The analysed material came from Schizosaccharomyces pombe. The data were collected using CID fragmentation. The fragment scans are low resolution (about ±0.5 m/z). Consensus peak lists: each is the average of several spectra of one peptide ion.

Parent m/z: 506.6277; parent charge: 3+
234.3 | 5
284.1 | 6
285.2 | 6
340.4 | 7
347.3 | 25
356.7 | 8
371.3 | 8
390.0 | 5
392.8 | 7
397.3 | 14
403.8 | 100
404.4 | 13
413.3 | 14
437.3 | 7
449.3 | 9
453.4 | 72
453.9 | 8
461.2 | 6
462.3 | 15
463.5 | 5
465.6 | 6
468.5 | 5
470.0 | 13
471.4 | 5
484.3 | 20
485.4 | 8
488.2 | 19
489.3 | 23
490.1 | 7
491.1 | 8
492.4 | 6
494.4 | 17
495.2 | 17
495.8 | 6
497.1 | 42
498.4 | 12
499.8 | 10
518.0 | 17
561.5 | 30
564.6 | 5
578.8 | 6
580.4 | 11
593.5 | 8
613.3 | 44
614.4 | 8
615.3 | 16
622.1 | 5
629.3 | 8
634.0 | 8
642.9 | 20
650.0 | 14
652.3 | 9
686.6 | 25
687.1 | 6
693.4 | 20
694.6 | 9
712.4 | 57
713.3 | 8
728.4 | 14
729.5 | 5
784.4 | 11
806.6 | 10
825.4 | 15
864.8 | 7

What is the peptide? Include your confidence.
VRPGAVLLVESYSK
Probability: 99%
Alternative assignments: -

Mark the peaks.
234.3 y2+ +SK, 397.3 y3+ +Y, 484.3 y4+ +S, 613.3 y5+ +E, 712.4 y6+ +V, 356.7 y6++, 825.4 y7+ +L, 413.3 y7++, 470.0 y8++ +L, 580.4 b6+, 693.4 b7+ +L, 347.3 b7++, 806.6 b8+ +L, 403.8 b8++, 453.4 b9++ +V, 518.0 b10++ +E, 561.5 b11++ +S, 642.9 b12++ +Y, 686.6 b13++ +S, 485.4 y4+ 13C, 614.4 y5+ 13C, 694.6 b7+ 13C, 713.3 y6+ 13C

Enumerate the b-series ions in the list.
b6, b7, b8, b9, b10, b11, b12 and b13.

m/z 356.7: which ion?
m/z: 356.7 | Ion: y6++ | Description: the last 6 residues (VESYSK), charge 2+